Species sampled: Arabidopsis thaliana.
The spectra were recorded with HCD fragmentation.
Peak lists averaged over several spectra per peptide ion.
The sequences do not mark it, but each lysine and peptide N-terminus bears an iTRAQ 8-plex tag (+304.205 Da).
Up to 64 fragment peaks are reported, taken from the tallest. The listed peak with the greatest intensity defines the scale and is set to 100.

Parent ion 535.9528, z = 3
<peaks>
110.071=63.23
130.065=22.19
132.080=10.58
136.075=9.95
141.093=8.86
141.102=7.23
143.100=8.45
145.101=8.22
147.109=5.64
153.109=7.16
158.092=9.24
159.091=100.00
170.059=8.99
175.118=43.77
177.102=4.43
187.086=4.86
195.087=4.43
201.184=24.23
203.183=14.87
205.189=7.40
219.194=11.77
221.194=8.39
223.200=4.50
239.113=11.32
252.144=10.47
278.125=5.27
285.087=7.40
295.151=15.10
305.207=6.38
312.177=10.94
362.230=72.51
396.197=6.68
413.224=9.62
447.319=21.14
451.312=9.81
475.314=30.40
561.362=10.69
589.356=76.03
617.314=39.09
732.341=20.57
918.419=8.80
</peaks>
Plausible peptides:
* GLNVWDGFTHR | 99%
Molecular formula: C66[13C]7H108N21[15N]O19
Calculated mass: 1604.8366 Da
Bond coverage: 9 of 10
Order taken from the database: G7-F8
Assigned peaks: 159.091 [immonium W], 589.356 [b(3)], 362.230 [b(1)], 110.071 [immonium H], 175.118 [y(1)], 617.314 [y(5)], 475.314 [b(2)], 447.319 [a(2)], 732.341 [y(6)], 295.151 [y(2)-17], 239.113 [int(TH)], 312.177 [y(2)], 561.362 [a(3)], 413.224 [y(3)], 158.092 [y(1)-17], 918.419 [y(7)], 396.197 [y(3)-17], 305.207 [whole tag]